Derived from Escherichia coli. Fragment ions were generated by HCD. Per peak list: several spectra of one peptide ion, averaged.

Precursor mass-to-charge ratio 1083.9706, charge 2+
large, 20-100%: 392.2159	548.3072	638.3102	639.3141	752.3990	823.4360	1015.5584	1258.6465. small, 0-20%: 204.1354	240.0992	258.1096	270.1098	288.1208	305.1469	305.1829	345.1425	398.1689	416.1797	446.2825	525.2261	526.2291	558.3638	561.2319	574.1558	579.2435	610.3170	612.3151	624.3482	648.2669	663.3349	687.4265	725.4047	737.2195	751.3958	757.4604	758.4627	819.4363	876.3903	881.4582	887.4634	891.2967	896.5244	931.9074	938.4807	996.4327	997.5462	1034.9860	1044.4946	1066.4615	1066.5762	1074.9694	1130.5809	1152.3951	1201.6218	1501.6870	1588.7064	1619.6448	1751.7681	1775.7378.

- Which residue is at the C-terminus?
  Lysine [K].

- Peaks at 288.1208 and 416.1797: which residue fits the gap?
  Difference 128.0589, in line with glutamine (Q) (residue mass 128.0586).

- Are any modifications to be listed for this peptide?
  Yes, this peptide carries phosphorylation on Y7.

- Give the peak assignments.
  m/z 204.1354: y2 +GK
m/z 305.1829: y3 +T
m/z 392.2159: y4 +S
m/z 548.3072: y6 +GV
m/z 663.3349: y7 +D
m/z 819.4363: y8 +R
m/z 1015.5584: y10 +PV
m/z 1130.5809: y11 +D
m/z 1201.6218: y12 +A
m/z 1258.6465: y13 +G
m/z 1501.6870: y14 +Y(ph)
m/z 1588.7064: y15 +S
m/z 1751.7681: y16 +Y
m/z 876.3903: y16++
m/z 288.1208: b3 +ASE
m/z 416.1797: b4 +Q
m/z 579.2435: b5 +Y
m/z 1152.3951: b10
m/z 1619.6448: b14
m/z 1775.7378: b16 +GV
m/z 997.5462: y10-H2O
m/z 996.4327: y18-NH3++
m/z 270.1098: b3-H2O
m/z 398.1689: b4-H2O
m/z 561.2319: b5-H2O
m/z 648.2669: b6-H2O
m/z 891.2967: b7-H2O
m/z 1034.9860: p-H3PO4++
m/z 1074.9694: p-H2O++
m/z 240.0992: int(EQ-H2O)
m/z 258.1096: int(EQ)
m/z 345.1425: int(SEQ)
m/z 624.3482: int(PVRDGV)

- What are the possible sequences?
  ASEQYSY(ph)GADPVRDGVSTGK, probability 0.99

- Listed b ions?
  b3, b4, b5, b10, b14 and b16.